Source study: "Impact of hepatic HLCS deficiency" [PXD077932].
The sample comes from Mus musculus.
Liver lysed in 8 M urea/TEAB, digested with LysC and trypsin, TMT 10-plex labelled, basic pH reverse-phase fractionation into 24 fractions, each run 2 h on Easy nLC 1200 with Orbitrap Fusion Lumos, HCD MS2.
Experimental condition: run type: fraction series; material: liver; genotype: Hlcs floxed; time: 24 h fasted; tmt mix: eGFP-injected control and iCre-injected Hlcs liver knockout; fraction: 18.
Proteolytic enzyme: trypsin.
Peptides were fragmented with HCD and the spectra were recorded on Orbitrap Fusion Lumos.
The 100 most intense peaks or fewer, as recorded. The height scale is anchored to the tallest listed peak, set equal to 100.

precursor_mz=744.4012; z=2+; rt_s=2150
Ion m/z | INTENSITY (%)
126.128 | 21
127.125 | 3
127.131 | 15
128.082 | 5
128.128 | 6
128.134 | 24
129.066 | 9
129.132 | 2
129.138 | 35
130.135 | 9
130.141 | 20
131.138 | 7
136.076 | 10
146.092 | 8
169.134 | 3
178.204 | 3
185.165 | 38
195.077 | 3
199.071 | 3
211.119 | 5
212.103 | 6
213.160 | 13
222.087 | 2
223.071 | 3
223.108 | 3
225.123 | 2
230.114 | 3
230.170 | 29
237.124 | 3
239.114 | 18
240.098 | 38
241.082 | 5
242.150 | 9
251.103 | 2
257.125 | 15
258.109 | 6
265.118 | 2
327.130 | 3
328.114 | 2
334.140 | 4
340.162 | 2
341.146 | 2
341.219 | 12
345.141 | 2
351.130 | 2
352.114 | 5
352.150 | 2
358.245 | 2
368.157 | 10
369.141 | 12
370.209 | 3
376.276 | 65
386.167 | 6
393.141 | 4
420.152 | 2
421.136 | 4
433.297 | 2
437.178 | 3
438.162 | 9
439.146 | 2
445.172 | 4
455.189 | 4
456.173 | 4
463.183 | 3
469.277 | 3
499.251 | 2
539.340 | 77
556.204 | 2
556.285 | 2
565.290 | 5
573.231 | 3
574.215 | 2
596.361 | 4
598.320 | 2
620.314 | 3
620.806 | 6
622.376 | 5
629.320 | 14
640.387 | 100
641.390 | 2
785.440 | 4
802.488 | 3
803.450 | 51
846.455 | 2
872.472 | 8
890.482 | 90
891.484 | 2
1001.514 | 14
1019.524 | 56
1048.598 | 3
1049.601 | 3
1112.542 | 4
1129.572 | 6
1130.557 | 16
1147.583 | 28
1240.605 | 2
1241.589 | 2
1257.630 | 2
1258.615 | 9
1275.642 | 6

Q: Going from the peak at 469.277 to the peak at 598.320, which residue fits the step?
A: gap=129.043; residue=glutamate (E); residue mass=129.043

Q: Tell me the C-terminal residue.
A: Lysine, K.

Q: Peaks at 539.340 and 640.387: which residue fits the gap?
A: Subtraction gives 101.047, which matches the residue mass of threonine (T) (101.048).

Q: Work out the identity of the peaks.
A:
640.387: y3
890.482: y5
539.340: y2
376.276: y1
1019.524: y6
803.450: y4
185.165: a2
240.098: internal-QE-H2O
129.138: tag reporter
230.170: cleaved tag
1147.583: y7
128.134: tag reporter
126.128: tag reporter
130.141: tag reporter
1130.557: y7-NH3
127.131: tag reporter
257.125: internal-QQ
1001.514: y6-H2O
629.320: y8-H2O²⁺
213.160: b2
341.219: b3
136.076: immonium Y
368.157: internal-QQE-H2O
1258.615: y8-NH3
242.150: internal-IQ
130.135: tag reporter
872.472: y5-H2O
131.138: tag reporter
1129.572: y7-H2O
258.109: internal-QE
128.128: tag reporter
1275.642: y8
386.167: internal-QQE
622.376: y3-H2O
565.290: y7-H2O²⁺
785.440: y4-H2O
334.140: internal-SYT-H2O
127.125: tag reporter
370.209: internal-IQQ
223.108: internal-SY-CO
327.130: internal-QES-H2O
237.124: internal-YT-CO
469.277: b4
230.114: internal-QE-CO
1257.630: y8-H2O
352.150: internal-SYT
265.118: internal-YT
129.132: tag reporter
891.484: y5 isotope
345.141: internal-QES
641.390: y3 isotope
499.251: internal-IQQE
251.103: internal-SY
598.320: b5

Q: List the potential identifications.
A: {"VIQQESYTYK[TMT6plex]": "99%"}

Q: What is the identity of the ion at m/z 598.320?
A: m/z: 598.320 | Ion: b5 | Description: the first 5 residues (VIQQE), charge 1+

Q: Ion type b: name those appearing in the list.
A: b2, b3, b4 and b5.